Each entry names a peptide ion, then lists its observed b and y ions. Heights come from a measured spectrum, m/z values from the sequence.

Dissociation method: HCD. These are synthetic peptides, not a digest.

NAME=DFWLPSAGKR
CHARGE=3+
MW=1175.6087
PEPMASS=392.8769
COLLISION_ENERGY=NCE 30
# Product m/z;Height;annotation
175.119;12;y1
259.656;3;y5++
263.103;4;b2
303.214;1;y2
308.182;72;y6++
360.235;6;y3
364.724;13;y7++
431.272;9;y4
457.764;1;y8++
518.305;30;y5
615.357;100;y6
728.441;4;y7

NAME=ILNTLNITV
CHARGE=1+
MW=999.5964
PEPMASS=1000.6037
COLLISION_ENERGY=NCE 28
# Product m/z;Height;annotation
227.175;20;b2
341.218;50;b3
442.266;100;b4
446.261;7;y4
555.350;56;b5
669.393;94;b6
782.477;91;b7
883.525;18;b8

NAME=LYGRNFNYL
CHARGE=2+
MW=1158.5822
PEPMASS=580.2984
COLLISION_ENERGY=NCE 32
# Product m/z;Height;annotation
132.102;12;y1
277.155;4;b2
295.165;17;y2
433.219;3;b7++
490.277;4;b4
514.751;3;b8++
604.320;5;b5
751.389;13;b6
865.432;100;b7
883.442;60;y7
1028.495;13;b8
1046.505;32;y8

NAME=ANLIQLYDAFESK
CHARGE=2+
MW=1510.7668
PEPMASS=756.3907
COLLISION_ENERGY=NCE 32
# Product m/z;Height;annotation
147.113;12;y1
186.087;99;b2
234.145;16;y2
299.171;100;b3
363.187;10;y3
412.255;10;b4
510.256;13;y4
540.314;2;b5
581.293;17;y5
607.309;3;y10++
653.398;3;b6
696.320;15;y6
859.383;30;y7
972.467;31;y8
1100.526;39;y9
1213.610;21;y10
1326.694;5;y11

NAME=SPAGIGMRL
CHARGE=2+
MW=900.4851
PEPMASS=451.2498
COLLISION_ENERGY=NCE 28
# Product m/z;Height;annotation
132.102;7;y1
185.092;38;b2
256.129;19;b3
288.203;2;y2
295.178;1;y5++
313.151;18;b4
323.689;1;y6++
359.207;1;y7++
385.703;3;b8++
407.734;69;y8++
419.243;4;y3
426.235;7;b5
476.265;64;y4
483.256;1;b6
589.349;19;y5
646.370;90;y6
717.408;100;y7
814.460;5;y8

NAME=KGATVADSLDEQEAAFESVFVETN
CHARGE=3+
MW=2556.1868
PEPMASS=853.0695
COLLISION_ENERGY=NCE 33
# Product m/z;Height;annotation
133.061;100;y1
234.108;48;y2
257.161;3;b3
358.208;5;b4
363.151;11;y3
457.277;13;b5
479.746;6;b10++
528.314;9;b6
544.267;14;b11++
608.296;11;b12++
609.288;3;y5
643.341;12;b7
672.818;29;b13++
708.336;19;b14++
730.373;11;b8
743.855;13;b15++
843.457;18;b9
958.484;19;b10
1087.527;16;b11
1215.585;8;b12

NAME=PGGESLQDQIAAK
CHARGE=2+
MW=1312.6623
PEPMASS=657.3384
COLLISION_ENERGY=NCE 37
# Product m/z;Height;annotation
147.113;97;y1
155.081;100;b2
212.103;98;b3
218.150;53;y2
289.187;74;y3
341.146;65;b4
402.271;35;y4
428.178;17;b5
530.330;36;y5
541.262;24;b6
645.357;30;y6
669.320;28;b7
773.415;24;y7
784.347;32;b8
886.499;24;y8
912.406;21;b9
973.531;30;y9
1025.490;10;b10
1159.595;11;y11
1216.617;37;y12

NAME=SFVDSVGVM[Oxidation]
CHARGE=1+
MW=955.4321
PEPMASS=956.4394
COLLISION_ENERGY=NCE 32
# Product m/z;Height;annotation
166.053;100;y1
235.108;53;b2
265.122;27;y2
322.143;35;y3
334.176;22;b3
421.212;26;y4
449.203;25;b4
508.244;12;y5
536.235;21;b5
692.325;9;b7
791.393;4;b8

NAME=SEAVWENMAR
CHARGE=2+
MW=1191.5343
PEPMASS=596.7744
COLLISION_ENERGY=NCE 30
# Product m/z;Height;annotation
175.119;8;y1
217.082;45;b2
246.156;2;y2
288.119;60;b3
377.197;2;y3
387.187;7;b4
403.684;6;y6++
453.219;1;y7++
491.239;14;y4
620.282;28;y5
806.361;100;y6
905.430;23;y7
976.467;27;y8

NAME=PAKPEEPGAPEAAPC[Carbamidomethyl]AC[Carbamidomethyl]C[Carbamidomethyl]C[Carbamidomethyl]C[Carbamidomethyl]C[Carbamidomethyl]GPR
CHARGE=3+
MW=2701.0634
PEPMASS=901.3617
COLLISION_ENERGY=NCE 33
# Product m/z;Height;annotation
169.097;8;b2
297.192;19;b3
439.224;12;b9++
552.272;16;b11++
649.254;15;y5
652.330;30;b6
680.711;13;y10++
729.237;100;y11++
809.285;25;y6
877.441;39;b9
969.316;22;y7
1129.346;40;y8
1174.574;15;b12
1200.384;38;y9
1245.611;37;b13
1360.414;16;y10
1457.467;77;y11